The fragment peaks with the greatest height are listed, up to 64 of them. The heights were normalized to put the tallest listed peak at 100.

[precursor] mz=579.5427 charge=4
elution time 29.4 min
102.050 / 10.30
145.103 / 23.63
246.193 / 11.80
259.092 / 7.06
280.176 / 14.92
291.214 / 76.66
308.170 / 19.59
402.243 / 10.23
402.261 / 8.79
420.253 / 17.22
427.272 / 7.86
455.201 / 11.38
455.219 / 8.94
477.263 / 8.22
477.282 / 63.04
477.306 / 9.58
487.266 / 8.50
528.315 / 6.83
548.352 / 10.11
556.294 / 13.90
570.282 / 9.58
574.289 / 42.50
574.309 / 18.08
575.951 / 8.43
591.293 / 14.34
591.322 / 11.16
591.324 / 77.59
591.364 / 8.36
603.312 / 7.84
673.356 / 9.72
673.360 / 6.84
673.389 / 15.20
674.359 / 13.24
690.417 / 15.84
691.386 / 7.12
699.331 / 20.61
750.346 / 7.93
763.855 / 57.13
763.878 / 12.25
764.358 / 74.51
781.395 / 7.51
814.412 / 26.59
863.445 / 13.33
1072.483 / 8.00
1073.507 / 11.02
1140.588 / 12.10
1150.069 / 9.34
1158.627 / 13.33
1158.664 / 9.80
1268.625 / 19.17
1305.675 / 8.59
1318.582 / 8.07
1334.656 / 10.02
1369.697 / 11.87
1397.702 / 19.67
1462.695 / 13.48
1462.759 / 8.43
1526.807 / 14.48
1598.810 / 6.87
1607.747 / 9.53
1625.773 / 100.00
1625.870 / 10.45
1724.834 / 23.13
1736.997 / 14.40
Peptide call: [iTRAQ4plex]-YM[Oxidation]PGK[iTRAQ4plex]EEEEEVVNGEK[iTRAQ4plex]
ID confidence: confident
PTMs: an iTRAQ 4-plex tag on the N-terminus, oxidation on M2, an iTRAQ 4-plex tag on K5 and an iTRAQ 4-plex tag on K16
Formula: C91[13C]9H159N22[15N]3O35S
Monoisotopic mass: 2314.1364 Da
Mass error: +2.3 ppm
Matched intensity: 54%
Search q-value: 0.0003
Measured neutral mass: 2314.142 Da
Order not fixed by the main ion series: P3-E7
Peak assignments: EE internal = 259.092, a1 = 280.176, y1 = 291.214, b1 = 308.170, y2-H2O = 402.243, y2 = 420.253, b2 = 455.201, y3 = 477.282, b7++ = 570.282, y4-NH3 = 574.289, y4 = 591.322, y5-NH3 = 673.360, b9++ = 699.331, b10++ = 763.855, b10++ iso1 = 764.358, PGK[iTRAQ4plex]EEE internal = 814.412, b8 = 1268.625, b10-CH4SO = 1462.695, b11-H2O = 1607.747, b11 = 1625.773, b12 = 1724.834

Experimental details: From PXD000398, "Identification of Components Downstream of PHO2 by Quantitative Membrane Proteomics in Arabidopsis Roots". The origin of the sample is Arabidopsis thaliana. Conditions of this sample: material: root; fraction: SCX fraction 48. The proteins underwent trypsin digestion. Instrument | TripleTOF 5600.